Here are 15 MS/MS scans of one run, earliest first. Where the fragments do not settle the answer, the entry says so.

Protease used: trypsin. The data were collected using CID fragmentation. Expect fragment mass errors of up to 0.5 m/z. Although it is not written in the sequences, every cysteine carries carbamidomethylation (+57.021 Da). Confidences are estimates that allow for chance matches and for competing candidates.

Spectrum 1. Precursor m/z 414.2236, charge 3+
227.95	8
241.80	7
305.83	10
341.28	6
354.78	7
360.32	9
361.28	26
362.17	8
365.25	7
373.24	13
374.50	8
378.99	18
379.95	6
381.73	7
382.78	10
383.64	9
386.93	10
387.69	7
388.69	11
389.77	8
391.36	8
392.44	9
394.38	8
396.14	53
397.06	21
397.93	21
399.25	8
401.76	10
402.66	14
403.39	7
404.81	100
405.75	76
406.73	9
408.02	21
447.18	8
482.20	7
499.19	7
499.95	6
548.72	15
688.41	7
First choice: RMGHAGAIVSGGK
Confidence in the match: 0.45
Ions assigned:
m/z 241.80: b4++
m/z 305.83: b6++
m/z 341.28: b7++
m/z 388.69: b8-H2O++
m/z 447.18: y5
m/z 482.20: b4
m/z 688.41: y8

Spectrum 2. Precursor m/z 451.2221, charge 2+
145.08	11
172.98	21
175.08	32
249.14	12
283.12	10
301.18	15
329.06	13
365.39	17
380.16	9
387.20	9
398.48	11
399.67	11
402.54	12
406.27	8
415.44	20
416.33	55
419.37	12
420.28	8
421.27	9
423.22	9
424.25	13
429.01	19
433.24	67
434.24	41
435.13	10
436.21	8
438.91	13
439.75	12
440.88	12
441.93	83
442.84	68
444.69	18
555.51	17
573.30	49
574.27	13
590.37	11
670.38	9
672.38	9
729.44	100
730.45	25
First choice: no confident match

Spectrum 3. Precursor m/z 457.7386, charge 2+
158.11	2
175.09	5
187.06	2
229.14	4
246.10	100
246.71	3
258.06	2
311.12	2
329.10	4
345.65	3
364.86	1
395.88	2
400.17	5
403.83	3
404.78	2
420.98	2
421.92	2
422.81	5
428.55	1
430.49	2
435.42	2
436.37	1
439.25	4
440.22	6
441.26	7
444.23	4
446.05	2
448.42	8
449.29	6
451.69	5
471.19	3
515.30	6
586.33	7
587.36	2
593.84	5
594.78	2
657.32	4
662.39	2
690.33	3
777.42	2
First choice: DAAAAAPTAR
Confidence in the match: 0.90
Ions assigned:
m/z 175.09: y1
m/z 187.06: b2
m/z 229.14: y2-NH3
m/z 246.10: y2
m/z 258.06: b3
m/z 311.12: b4-H2O
m/z 400.17: b5
m/z 444.23: y4
m/z 471.19: b6
m/z 515.30: y5
m/z 586.33: y6
m/z 587.36: y6 iso1
m/z 657.32: y7

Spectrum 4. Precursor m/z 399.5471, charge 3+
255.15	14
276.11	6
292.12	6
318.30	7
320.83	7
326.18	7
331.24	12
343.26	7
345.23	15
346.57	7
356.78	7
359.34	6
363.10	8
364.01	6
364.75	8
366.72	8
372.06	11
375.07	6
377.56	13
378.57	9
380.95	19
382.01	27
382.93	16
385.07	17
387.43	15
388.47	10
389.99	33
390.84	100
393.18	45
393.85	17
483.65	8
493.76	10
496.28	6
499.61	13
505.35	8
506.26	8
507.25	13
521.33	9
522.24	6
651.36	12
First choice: none found

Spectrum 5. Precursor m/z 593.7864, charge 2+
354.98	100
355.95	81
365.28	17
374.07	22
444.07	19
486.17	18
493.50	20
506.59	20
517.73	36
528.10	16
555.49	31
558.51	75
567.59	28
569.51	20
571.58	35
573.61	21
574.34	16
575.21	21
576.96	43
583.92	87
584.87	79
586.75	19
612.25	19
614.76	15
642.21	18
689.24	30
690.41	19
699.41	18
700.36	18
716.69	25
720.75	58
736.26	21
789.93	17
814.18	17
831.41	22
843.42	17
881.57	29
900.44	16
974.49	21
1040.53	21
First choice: not identified

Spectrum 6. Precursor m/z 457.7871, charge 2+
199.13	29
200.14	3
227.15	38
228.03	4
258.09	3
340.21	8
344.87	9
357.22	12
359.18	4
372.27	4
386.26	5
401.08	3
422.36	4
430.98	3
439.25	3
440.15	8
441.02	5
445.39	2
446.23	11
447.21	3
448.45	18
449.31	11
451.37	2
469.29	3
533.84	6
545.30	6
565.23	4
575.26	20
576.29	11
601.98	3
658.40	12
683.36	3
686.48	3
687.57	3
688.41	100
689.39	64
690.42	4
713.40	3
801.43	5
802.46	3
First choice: ILLESAIR
Confidence in the match: 0.85
Ions assigned:
m/z 199.13: a2
m/z 227.15: b2
m/z 340.21: b3
m/z 344.87: y6++
m/z 359.18: y3
m/z 446.23: y4
m/z 447.21: y4 iso1
m/z 451.37: b4-H2O
m/z 469.29: b4
m/z 575.26: y5
m/z 688.41: y6
m/z 801.43: y7
m/z 802.46: y7 iso1

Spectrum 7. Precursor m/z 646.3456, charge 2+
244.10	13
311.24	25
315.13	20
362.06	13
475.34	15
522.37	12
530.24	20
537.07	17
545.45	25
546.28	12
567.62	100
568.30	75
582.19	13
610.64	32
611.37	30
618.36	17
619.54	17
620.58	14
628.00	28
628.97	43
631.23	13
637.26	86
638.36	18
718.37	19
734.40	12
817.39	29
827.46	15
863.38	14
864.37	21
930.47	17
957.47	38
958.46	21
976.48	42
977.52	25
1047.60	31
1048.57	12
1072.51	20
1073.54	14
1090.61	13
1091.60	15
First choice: TFLIDATPAQSK
Confidence in the match: 0.55
Ions assigned:
m/z 362.06: y3 or b3
m/z 475.34: b4
m/z 522.37: y10++
m/z 530.24: y5
m/z 631.23: y6
m/z 637.26: precursor-H2O++
m/z 734.40: a7
m/z 817.39: y8
m/z 930.47: y9 or b9

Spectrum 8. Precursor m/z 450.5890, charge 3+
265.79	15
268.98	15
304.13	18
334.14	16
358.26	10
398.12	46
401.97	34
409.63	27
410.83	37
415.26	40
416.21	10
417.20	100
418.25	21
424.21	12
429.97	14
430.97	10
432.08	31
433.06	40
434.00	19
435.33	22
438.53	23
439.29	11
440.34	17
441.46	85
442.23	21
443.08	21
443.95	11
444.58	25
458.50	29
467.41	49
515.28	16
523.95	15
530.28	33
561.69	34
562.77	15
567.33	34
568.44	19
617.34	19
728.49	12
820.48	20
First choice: ELHALANALIER
Confidence in the match: 0.75
Ions assigned:
m/z 265.79: y4++
m/z 304.13: y2
m/z 358.26: y6++
m/z 410.83: b8++
m/z 417.20: y3
m/z 418.25: y3 iso1
m/z 444.58: precursor-H2O+++
m/z 467.41: b9++
m/z 523.95: b10++
m/z 530.28: y4
m/z 617.34: b6-H2O
m/z 820.48: b8

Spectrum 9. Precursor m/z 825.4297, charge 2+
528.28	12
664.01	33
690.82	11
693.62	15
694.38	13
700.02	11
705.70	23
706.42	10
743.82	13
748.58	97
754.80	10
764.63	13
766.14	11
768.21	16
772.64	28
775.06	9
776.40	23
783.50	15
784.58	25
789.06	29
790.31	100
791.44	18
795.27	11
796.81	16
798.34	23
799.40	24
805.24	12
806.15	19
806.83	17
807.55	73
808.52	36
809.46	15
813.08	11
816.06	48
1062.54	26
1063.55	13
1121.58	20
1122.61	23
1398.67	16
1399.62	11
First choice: GPPPPAAPSAPLFSTDK
Confidence in the match: 0.60
Ions assigned:
m/z 700.02: y14++
m/z 748.58: y15++
m/z 772.64: b9
m/z 807.55: y7
m/z 808.52: y7 iso1
m/z 816.06: precursor-H2O++
m/z 1062.54: y10
m/z 1063.55: y10 iso1
m/z 1398.67: y14
m/z 1399.62: y14 iso1

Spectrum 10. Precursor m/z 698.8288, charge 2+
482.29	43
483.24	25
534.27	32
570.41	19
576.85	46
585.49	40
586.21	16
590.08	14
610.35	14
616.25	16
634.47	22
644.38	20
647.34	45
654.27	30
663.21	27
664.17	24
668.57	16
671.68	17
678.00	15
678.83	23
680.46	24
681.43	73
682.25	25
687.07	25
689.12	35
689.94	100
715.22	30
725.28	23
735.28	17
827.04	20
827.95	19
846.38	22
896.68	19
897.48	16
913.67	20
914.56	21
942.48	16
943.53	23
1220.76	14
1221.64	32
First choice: (ac)-SEVAATAGQAYMR
Confidence in the match: 0.25
Ions assigned:
m/z 482.29: b5-H2O
m/z 634.47: y12++
m/z 654.27: b7-H2O
m/z 689.94: precursor-H2O++
m/z 725.28: y6

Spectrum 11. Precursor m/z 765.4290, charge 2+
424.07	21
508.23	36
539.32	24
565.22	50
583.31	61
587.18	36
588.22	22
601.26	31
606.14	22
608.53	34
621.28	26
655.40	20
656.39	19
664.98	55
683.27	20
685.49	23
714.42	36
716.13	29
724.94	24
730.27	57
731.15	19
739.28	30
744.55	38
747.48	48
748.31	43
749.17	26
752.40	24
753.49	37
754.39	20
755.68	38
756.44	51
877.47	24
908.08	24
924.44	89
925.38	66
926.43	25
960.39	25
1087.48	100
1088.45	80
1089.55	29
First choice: VTQLQSELTLLER
Confidence in the match: 0.65
Ions assigned:
m/z 424.07: b4-H2O
m/z 601.26: y10++
m/z 716.13: y12++
m/z 744.55: y6
m/z 756.44: precursor-H2O++
m/z 960.39: y8

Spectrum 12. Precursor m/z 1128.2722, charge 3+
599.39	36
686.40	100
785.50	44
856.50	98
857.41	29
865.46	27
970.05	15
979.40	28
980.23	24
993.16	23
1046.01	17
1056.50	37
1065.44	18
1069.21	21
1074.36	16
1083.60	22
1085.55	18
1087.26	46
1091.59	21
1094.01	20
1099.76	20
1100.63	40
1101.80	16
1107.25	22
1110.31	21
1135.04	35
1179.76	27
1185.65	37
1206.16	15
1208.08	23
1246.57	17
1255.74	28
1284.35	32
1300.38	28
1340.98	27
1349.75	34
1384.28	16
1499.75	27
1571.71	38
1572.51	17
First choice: none found

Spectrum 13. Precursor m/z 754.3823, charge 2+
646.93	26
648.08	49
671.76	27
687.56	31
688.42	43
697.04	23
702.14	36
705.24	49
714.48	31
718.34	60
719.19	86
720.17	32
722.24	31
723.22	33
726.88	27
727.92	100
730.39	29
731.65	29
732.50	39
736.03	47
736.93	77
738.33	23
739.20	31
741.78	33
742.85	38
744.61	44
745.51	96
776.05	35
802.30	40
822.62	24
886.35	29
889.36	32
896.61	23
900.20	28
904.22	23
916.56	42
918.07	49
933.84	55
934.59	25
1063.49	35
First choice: MAGVSAGTGAMGSLLGK
Confidence in the match: 0.25
Ions assigned:
m/z 705.24: y7
m/z 745.51: precursor-H2O++

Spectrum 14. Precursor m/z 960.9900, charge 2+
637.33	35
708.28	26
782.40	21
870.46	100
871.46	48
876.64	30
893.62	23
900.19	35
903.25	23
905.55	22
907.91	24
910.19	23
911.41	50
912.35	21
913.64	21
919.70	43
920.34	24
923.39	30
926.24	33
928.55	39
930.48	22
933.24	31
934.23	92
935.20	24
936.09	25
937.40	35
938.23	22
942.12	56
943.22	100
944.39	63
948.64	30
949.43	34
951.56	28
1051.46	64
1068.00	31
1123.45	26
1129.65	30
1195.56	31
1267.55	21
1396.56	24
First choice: SALDYLEMQPDLSALVR
Confidence in the match: 0.40
Ions assigned:
m/z 870.46: y8
m/z 871.46: y8 iso1
m/z 923.39: b8
m/z 1051.46: b9
m/z 1129.65: y10

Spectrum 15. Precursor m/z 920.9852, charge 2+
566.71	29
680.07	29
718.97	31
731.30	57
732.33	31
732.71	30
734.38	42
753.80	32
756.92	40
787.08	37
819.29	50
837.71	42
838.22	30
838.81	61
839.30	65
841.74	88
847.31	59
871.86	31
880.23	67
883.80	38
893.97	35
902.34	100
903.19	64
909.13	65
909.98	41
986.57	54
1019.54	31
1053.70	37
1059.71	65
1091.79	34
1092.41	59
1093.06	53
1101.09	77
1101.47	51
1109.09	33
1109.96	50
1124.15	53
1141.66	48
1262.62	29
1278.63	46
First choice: no confident match